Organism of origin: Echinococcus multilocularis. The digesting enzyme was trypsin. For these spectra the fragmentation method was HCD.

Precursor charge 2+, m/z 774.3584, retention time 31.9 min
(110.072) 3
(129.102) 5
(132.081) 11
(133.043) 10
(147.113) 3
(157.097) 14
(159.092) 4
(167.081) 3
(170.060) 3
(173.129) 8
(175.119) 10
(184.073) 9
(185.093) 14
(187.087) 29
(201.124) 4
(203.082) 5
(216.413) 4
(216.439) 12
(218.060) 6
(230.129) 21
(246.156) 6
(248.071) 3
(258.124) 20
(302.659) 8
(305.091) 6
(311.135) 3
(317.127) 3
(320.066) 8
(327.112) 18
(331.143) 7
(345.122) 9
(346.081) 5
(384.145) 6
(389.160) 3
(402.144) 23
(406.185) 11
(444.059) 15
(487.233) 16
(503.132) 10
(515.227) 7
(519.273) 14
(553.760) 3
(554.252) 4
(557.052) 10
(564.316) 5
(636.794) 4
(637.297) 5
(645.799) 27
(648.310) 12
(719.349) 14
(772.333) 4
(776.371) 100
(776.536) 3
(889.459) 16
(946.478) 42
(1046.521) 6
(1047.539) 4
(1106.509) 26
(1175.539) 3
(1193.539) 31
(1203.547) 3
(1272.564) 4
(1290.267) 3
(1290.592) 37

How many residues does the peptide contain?
It has 14 residues.

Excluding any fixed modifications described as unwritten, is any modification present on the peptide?
Yes, carbamidomethylation on C5 and carbamidomethylation on C12.

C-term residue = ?
R, that is, arginine.

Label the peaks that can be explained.
* 175.119 = y(1) +R
* 246.156 = y(2) +A
* 406.185 = y(3) +C[+57.0215]
* 519.273 = y(4) +I
* 648.310 = y(5) +E
* 719.349 = y(6) +A
* 776.371 = y(7) +G
* 889.459 = y(8) +I
* 946.478 = y(9) +G
* 1106.509 = y(10) +C[+57.0215]
* 553.760 = y(10)++
* 1193.539 = y(11) +S
* 1290.592 = y(12) +P
* 645.799 = y(12)++
* 258.124 = b(2) +AW
* 389.160 = y(3)-NH3
* 1175.539 = y(11)-H2O
* 636.794 = y(12)-H2O++
* 230.129 = a(2)
* 157.097 = internal PS-CO
* 167.081 = internal PS-H2O
* 185.093 = internal PS
* 218.060 = internal C[+57.0215]G
* 248.071 = internal SC[+57.0215]
* 305.091 = internal SC[+57.0215]G
* 327.112 = internal PSC[+57.0215]-H2O
* 331.143 = internal C[+57.0215]GI
* 345.122 = internal PSC[+57.0215]
* 402.144 = internal PSC[+57.0215]G
* 515.227 = internal PSC[+57.0215]GI
* 133.043 = imm(C(cam))
* 159.092 = imm(W)
* 637.297 = y(12)-H2O++ 13C

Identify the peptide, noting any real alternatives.
AWPSC[+57.0215]GIGAEIC[+57.0215]AR (confidence 0.99)

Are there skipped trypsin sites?
Count: 0.

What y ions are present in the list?
y1, y2, y3, y4, y5, y6, y7, y8, y9, y10, y11 and y12.

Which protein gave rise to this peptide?
Pyruvate dehydrogenase E1 component subunit beta (EmuJ_000956200, A0A068YHS6), residues 294 to 307.